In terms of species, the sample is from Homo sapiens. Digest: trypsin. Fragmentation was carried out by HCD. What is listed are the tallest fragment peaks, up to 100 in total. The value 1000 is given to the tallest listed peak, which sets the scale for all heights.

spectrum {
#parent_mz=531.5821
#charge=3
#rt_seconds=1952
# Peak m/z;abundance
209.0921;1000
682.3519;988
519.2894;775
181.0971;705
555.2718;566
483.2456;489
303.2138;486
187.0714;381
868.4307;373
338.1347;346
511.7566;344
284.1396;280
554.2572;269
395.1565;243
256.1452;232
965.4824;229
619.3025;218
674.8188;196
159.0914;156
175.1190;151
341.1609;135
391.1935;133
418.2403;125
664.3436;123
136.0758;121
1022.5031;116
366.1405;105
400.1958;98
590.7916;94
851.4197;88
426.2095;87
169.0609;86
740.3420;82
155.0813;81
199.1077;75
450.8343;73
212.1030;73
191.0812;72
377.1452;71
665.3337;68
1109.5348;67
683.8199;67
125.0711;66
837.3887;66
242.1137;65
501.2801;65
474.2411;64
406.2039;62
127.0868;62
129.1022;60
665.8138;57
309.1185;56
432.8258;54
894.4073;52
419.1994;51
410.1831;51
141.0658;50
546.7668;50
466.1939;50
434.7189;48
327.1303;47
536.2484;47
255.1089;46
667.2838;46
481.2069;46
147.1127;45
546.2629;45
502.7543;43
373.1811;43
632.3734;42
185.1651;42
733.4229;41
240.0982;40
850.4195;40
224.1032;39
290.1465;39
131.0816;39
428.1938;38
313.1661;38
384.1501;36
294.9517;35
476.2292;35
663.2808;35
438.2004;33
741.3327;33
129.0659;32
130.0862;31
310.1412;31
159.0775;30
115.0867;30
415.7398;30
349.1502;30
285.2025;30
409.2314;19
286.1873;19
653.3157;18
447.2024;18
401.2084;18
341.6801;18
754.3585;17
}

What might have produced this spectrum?
EPEGASGPWYTDRK, probability 99%

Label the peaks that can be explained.
internal-GP-CO: 127.0868
internal-GA: 129.0659
y1-H2O+: 129.1022
y1-NH3+: 130.0862
internal-AS-CO: 131.0816
immonium Y: 136.0758
internal-AS-H2O: 141.0658
y1+: 147.1127
internal-GP: 155.0813
internal-AS: 159.0775
immonium W: 159.0914
internal-EG-H2O: 169.0609
internal-EG: 187.0714
a2+: 199.1077
b2-H2O+: 209.0921
internal-SGP-H2O: 224.1032
internal-SGP: 242.1137
internal-PW-CO: 256.1452
internal-PW: 284.1396
y2-H2O+: 285.2025
y2-NH3+: 286.1873
y2+: 303.2138
b3-H2O+: 338.1347
internal-GPW: 341.1609
y5++: 341.6801
internal-TDR: 373.1811
b4-H2O+: 395.1565
y3+: 418.2403
y6-NH3++: 426.2095
internal-SGPW: 428.1938
y6++: 434.7189
internal-PWY: 447.2024
b5-H2O+: 466.1939
y7-H2O++: 474.2411
y7++: 483.2456
y4-H2O+: 501.2801
y8-H2O++: 502.7543
y8++: 511.7566
y4+: 519.2894
internal-YTDR: 536.2484
y9-H2O++: 546.2629
y9-H2O++ isotope: 546.7668
y9++: 555.2718
y10++: 590.7916
y11++: 619.3025
internal-PWYTD: 663.2808
y5-H2O+: 664.3436
y12-H2O++: 674.8188
y5+: 682.3519
y12++: 683.8199
y6-H2O+: 850.4195
y6+: 868.4307
y7+: 965.4824
y8+: 1022.5031
y9+: 1109.5348

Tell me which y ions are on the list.
y1, y2, y3, y4, y5, y6, y7, y8, y9, y10, y11 and y12.

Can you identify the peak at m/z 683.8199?
Peak m/z 683.8199 -> y12++: the last 12 residues (EGASGPWYTDRK), charge 2+.

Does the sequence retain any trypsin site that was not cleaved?
The peptide has 1, after R13.

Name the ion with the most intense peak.
Peak m/z 209.0921 -> b2-H2O+: the first 2 residues (EP), charge 1+ after loss of water.